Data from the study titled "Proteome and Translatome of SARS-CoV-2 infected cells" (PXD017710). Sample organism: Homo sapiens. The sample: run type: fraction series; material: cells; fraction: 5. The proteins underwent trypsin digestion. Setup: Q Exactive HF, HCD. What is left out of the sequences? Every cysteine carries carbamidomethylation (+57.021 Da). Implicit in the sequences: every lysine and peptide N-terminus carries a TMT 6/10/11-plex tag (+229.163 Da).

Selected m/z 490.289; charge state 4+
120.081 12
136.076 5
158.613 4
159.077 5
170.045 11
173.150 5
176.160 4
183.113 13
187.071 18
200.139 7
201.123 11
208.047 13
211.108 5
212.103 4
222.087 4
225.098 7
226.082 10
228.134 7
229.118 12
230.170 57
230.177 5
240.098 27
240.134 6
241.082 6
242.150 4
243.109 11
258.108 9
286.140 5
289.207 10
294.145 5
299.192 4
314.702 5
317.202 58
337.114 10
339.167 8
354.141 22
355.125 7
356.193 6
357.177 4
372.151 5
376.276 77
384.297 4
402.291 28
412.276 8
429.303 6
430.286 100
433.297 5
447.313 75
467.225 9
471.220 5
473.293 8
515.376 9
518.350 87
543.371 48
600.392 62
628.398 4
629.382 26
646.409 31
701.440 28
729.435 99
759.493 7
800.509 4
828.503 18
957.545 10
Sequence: SLLGEVEQNLQAAK
How sure: secure
Chemical formula: C80[13C]8H150N20[15N]2O27
Monoisotopic mass: 1957.1250 Da
Explained intensity: 86%
Bonds covered: 12 of 13
Protein match: Periplakin (PPL, O60437)
Position in protein: 667-680
Species: Homo sapiens
Neutral mass: 1957.127 Da
Residues the ladder does not order: Q8-N9
What each peak is: int(GE-CO) = 159.077 | int(GE) = 187.071 | int(NL-CO) = 200.139 | int(EV-CO) = 201.123 | int(EV-H2O) = 211.108 | int(NL) = 228.134 | int(EV) = 229.118 | whole tag = 230.170 | int(EQ-H2O) = 240.098 | int(LQ) = 242.150 | int(QN) = 243.109 | int(EQ) = 258.108 | int(GEV) = 286.140 | a1 = 289.207 | b1 = 317.202 | int(VEQ-H2O) = 339.167 | int(EQN-H2O) = 354.141 | int(QNL) = 356.193 | int(VEQ) = 357.177 | int(EQN) = 372.151 | y1 = 376.276 | a2 = 402.291 | b2-H2O = 412.276 | y2-H2O = 429.303 | b2 = 430.286 | y2 = 447.313 | int(VEQN) = 471.220 | a3 = 515.376 | y3 = 518.350 | b3 = 543.371 | b4 = 600.392 | y4-H2O = 628.398 | y4-NH3 = 629.382 | y4 = 646.409 | a5 = 701.440 | b5 = 729.435 | y5 = 759.493 | a6 = 800.509 | b6 = 828.503 | b7 = 957.545